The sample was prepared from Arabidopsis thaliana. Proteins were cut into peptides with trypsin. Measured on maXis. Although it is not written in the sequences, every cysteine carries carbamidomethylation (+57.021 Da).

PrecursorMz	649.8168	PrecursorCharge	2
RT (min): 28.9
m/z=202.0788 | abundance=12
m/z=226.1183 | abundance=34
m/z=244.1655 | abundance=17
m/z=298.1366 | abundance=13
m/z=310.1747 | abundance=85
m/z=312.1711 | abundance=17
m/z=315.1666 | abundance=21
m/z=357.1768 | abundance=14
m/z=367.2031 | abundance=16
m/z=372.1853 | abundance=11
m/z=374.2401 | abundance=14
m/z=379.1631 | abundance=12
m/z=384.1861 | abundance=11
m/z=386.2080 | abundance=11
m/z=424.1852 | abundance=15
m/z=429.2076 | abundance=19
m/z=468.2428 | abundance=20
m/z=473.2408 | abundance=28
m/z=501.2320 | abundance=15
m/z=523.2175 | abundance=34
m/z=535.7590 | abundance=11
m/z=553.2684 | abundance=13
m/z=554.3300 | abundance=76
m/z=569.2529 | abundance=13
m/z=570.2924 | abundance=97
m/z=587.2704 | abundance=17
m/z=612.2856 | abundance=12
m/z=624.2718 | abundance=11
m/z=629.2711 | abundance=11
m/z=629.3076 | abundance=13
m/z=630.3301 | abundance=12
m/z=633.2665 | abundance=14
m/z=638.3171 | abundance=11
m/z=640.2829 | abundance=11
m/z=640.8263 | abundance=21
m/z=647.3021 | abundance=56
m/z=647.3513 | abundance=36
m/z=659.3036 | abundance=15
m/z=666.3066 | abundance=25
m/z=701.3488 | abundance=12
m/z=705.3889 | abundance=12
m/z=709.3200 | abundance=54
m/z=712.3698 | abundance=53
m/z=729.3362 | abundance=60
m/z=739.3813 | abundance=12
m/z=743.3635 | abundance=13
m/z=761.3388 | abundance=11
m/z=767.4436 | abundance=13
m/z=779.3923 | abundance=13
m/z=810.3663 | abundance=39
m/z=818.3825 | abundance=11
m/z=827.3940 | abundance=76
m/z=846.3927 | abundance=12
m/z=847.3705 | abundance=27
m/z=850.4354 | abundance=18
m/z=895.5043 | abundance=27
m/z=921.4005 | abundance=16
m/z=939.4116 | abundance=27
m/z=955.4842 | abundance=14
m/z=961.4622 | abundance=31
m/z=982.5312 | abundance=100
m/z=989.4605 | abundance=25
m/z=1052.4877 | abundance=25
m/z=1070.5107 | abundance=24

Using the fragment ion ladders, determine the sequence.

Charge 2+ and m/z 649.8168 put the neutral mass of the precursor at 1297.619 Da.

y series, reading in from the C-terminus, initial value water plus a proton (19.018):
y2 310.1747: +291.1569 = tentatively K + Y, order unknown
y3 473.2408: +163.0661 = Y
y4 570.2924: +97.0516 = P
y6 712.3698: +142.0774 = maybe A + A
y7 827.3940: +115.0242 = D
y8 955.4842: +128.0902 = K
y9 1070.5107: +115.0265 = D
Difference between MH+ and the last y ion: 228.12 = tentatively D + L/I, or E + V, order unknown

b ladder (N-terminus first), start = proton (1.007):
b? 587.2704: +586.2631 = residues not identified by this step
b? 729.3362: +142.0658 = maybe A + A
b? 989.4605: +260.1243 = tentatively L/I + M(+15.99), or P + Y, order unknown
End of the b ladder to MH+ - H2O: 291.16 = tentatively K + Y, order unknown

Sequence with mass gaps: (228.12 Da)DKD(142.0658 Da)PY(291.1569 Da).

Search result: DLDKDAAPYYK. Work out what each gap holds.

DL accounts for the 228.12 gap (calc. 228.111).
AA accounts for the 142.0658 gap (calc. 142.074).
YK accounts for the 291.1569 gap (calc. 291.158).
The peptide's calculated mass is 1297.619 Da.

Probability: 99%
Peak annotations: y(2) at 310.1747, int(PYY) at 424.1852, y(3) at 473.2408, y(9) 2+ at 535.7590, y(4)-NH3 at 553.2684, b(5)-H2O at 569.2529, y(4) at 570.2924, b(5) at 587.2704, b(6)-H2O at 640.2829, a(7) at 701.3488, y(6) at 712.3698, b(7) at 729.3362, y(7)-NH3 at 810.3663, y(7) at 827.3940, y(8) at 955.4842, a(9) at 961.4622, b(9) at 989.4605, y(9)-H2O at 1052.4877, y(9) at 1070.5107
Probably mixed in: SNISGANVPNVPK (2+), giving y(2) at 244.1655, b(3) at 315.1666, y(5) at 554.3300, b(8) at 743.3635, y(7) at 767.4436, y(9) at 895.5043, y(10) at 982.5312